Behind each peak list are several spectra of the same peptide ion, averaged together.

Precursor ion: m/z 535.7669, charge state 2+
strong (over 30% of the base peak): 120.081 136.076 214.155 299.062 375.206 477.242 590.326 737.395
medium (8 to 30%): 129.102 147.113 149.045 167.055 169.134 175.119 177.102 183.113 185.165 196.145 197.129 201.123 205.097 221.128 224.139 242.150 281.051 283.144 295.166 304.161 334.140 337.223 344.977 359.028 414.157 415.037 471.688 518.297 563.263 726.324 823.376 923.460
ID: FGEFISQSR [99%]
PTMs: none; Formula: C48H71N13O15; Stretches of unproven order: S6-S8
Peak labels:
175.119,y1
477.242,y4
590.326,y5
737.395,y6
923.460,y8
205.097,b2
334.140,b3
177.102,a2
120.081,immonium F

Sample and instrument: Taxon: Escherichia coli. Peptides were fragmented with HCD.